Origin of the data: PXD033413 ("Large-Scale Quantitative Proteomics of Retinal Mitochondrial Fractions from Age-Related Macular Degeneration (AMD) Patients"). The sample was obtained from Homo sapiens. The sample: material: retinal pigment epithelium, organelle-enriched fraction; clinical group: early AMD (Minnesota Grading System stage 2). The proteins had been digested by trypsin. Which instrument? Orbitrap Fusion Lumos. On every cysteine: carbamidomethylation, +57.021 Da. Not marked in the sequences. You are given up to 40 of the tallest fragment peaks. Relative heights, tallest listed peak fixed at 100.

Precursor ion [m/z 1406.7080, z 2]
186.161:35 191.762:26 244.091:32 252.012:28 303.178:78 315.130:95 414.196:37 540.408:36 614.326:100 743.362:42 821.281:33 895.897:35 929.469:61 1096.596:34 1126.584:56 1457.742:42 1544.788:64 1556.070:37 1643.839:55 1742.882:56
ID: DQAVFPQNGLVVSSVDVQSVEPVDQR
Reliability: 0.90
Lower-ranked matches: none in contention
PTMs: none | Molecular formula: C121H194N34O43 | Calculated mass: 2811.4039 Da | Precursor mass error: -0.9 ppm | Backbone bonds with an ion: 11 of 25 | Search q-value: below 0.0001 | Residues whose order the peaks leave open: D1-Q2, P6-L10, V12-S13, S14-Q18, S19-V20, P22-D24, Q25-R26
Fragment annotation:
* 303.178 = y2
* 614.326 = y5
* 743.362 = y6
* 929.469 = y8
* 1457.742 = y13
* 1643.839 = y15
* 1742.882 = y16
* 1126.584 = y21²⁺
* 244.091 = b2
* 315.130 = b3
* 414.196 = b4